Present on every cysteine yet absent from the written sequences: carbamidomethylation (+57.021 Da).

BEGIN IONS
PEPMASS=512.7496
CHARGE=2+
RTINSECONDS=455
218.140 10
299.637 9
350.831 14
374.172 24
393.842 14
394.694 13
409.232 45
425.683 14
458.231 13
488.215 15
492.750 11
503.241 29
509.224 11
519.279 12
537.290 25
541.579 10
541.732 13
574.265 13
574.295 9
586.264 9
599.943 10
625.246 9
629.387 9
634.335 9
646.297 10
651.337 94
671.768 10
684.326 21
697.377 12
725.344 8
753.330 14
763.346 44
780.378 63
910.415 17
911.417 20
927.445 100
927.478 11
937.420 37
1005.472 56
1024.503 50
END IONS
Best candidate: PFENQHPR (0.99)
Formula: C45H65N15O13; Mass error: -3.9 ppm; Matched intensity: 57%; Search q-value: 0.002; Precursor neutral mass: 1023.485 Da
Marked peaks:
m/z 927.445: y7
m/z 651.337: y5
m/z 780.378: y6
m/z 1024.503: precursor
m/z 409.232: y3
m/z 763.346: y6-NH3
m/z 537.290: y4
m/z 374.172: b3
m/z 911.417: y7-NH3 M+1
m/z 910.415: y7-NH3
m/z 488.215: b4
m/z 753.330: b6
m/z 519.279: y4-H2O

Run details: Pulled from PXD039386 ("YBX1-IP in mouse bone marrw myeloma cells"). The sample originates from Mus musculus. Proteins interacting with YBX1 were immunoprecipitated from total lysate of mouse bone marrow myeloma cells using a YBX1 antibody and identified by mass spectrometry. Conditions of this sample: material: bone marrow myeloma cells; treatment: immunoprecipitation with anti-YBX1 antibody; extract: YBX1 immunoprecipitate, in-gel trypsin digest. The proteins had been digested by trypsin. Acquisition details: instrument Q Exactive HF, fragmentation CID.